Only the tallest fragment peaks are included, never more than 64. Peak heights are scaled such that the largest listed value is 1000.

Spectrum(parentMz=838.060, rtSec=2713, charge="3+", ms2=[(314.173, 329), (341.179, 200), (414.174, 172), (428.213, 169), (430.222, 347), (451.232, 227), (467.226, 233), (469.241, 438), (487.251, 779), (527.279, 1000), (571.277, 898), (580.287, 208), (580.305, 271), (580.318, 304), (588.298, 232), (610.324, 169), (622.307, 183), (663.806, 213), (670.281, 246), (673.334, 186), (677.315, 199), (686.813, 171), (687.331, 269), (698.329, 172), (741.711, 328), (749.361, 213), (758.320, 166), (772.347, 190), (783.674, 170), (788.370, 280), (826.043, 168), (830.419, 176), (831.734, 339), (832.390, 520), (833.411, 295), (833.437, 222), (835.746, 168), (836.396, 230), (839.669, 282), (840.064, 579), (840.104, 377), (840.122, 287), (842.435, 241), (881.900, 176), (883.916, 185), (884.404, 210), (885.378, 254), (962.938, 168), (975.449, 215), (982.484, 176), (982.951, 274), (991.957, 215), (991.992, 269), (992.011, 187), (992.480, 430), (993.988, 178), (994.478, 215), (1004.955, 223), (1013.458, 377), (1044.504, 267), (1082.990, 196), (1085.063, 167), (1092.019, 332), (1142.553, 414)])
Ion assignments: 467.23 [y3], 469.24 [b6-H2O], 487.25 [b6], 571.28 [y9^2], 580.31 [y4], 588.30 [b7], 832.39 [p-NH3^3], 842.44 [y6], 962.94 [y15^2], 1004.96 [y16-NH3^2], 1013.46 [y16^2], 1044.50 [y8], 1082.99 [y18-NH3^2]
Candidates, best first:
1. GSSVGVTYNYQNTPSDYVLEYR, highly likely, 90%
Modifications: none | Chemical formula: C111H162N28O39 | Intensity explained: 27%

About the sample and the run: Sample from Phocaeicola dorei CL02T00C15. Experimental condition: strain: CL02T00C15; medium: SAB+ broth. enzyme=trypsin. Spectrometer: timsTOF Pro.